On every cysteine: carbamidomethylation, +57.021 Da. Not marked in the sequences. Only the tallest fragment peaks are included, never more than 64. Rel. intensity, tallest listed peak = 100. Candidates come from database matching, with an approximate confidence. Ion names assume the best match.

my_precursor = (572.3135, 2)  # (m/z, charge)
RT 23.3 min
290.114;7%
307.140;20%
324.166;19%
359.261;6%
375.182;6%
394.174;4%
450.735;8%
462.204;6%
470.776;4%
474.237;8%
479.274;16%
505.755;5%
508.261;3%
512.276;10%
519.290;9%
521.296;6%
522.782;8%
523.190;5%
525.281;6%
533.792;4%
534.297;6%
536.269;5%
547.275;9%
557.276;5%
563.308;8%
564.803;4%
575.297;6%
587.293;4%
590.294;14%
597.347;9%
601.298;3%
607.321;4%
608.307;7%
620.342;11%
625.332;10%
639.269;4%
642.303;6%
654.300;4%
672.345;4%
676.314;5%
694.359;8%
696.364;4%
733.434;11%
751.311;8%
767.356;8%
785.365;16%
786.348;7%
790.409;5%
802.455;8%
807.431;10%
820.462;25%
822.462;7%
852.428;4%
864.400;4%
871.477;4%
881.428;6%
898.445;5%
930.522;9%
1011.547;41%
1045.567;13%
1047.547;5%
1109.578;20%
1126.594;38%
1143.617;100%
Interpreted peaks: none
Proposed peptide: no peptide assigned
Measured neutral mass: 1142.612 Da

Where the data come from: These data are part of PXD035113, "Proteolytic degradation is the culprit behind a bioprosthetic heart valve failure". Origin (species): Homo sapiens. Peptides were generated by digestion with trypsin. Which instrument? maXis.